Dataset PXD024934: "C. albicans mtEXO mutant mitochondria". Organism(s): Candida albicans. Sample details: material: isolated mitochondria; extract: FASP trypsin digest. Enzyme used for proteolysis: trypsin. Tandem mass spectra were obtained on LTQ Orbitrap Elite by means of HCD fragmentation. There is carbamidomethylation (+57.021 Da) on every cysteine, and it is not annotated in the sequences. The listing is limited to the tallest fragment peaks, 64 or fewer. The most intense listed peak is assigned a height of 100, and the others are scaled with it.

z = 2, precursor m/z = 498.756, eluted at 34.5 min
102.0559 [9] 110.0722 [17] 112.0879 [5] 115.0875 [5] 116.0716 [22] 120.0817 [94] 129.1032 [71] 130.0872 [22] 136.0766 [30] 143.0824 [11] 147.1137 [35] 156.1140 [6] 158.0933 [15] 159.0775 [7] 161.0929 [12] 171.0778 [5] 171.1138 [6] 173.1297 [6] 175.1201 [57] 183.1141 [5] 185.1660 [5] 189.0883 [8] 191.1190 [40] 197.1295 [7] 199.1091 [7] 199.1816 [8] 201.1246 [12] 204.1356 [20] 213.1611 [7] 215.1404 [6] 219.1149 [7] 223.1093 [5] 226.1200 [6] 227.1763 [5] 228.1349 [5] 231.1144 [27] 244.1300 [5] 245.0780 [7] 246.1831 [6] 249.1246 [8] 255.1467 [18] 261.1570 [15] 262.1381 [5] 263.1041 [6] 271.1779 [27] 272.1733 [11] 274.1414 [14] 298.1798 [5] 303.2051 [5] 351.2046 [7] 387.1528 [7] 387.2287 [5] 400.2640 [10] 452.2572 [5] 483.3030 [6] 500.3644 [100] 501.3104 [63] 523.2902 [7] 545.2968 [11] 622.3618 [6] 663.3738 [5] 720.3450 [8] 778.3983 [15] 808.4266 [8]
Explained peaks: y1 147.1137, y2 261.1570, y6 663.3738, y7 778.3983, b2 219.1149, y1-H2O 129.1032, y1-NH3 130.0872, y2-NH3 244.1300, a2 191.1190, imm(F) 120.0817
Match: AFDSTTINK
Match confidence: 0.99
Other candidates: none found
Chemical formula: C43H69N11O16 | Intensity explained: 31% | Backbone bonds with an ion: 4 of 8 | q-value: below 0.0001 | Protein match: Uncharacterized protein (CAALFM_CR00690CA, A0A1D8PRS1) | Protein positions: 370-378 | Species: Candida albicans | Residues the ladder does not order: A1-F2, S4-I7